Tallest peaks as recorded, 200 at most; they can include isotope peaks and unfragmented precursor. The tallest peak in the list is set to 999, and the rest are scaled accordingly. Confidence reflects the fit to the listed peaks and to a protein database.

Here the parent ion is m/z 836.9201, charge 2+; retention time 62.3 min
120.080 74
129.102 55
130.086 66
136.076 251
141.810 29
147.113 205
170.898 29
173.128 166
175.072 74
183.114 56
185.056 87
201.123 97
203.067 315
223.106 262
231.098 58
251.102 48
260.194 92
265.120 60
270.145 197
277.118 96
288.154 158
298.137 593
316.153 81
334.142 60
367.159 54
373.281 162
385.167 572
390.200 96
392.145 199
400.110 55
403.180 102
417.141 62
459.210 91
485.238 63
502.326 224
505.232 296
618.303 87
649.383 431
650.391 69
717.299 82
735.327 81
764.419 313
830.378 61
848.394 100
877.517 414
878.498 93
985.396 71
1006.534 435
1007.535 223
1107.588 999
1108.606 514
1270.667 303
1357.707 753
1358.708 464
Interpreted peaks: 147.113 y1+, 260.194 y2+, 373.281 y3+, 502.326 y4+, 649.383 y5+, 764.419 y6+, 877.517 y7+, 1006.534 y8+, 1107.588 y9+, 1270.667 y10+, 1357.707 y11+, 203.067 b2+, 316.153 b3+, 403.180 b4+, 129.102 y1-H2O+, 130.086 y1-NH3+, 185.056 b2-H2O+, 298.137 b3-H2O+, 385.167 b4-H2O+, 175.072 a2+, 288.154 a3+, 173.128 internal-SI-CO, 183.114 internal-SI-H2O, 201.123 internal-SI, 223.106 internal-SY-CO, 231.098 internal-TE, 251.102 internal-SY, 265.120 internal-YT, 277.118 internal-FE, 390.200 internal-FEL, 392.145 internal-DFE, 459.210 internal-TELD, 505.232 internal-ELDF, 120.080 Imm-F, 136.076 Imm-Y, 650.391 y5+ isotope, 1007.535 y8+ isotope, 1358.708 y11+ isotope
Assignment: DSISYTELDFELIK
Probability: 0.99
Calculated mass: 1671.8243 Da | Error: +0.8 ppm | Backbone bonds with an ion: 12 of 13 | Protein match: Olfactomedin-4 (Olfm4, Q3UZZ4) | Protein positions: 139-152 | Species: Mus musculus | Stretches of unproven order: D1-S2

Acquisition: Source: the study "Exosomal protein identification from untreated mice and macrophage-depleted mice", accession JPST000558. Species: Mus musculus. Experimental condition: material: plasma-derived exosomes; treatment: macrophage depletion. The sample was digested using trypsin. The instrument was Q Exactive.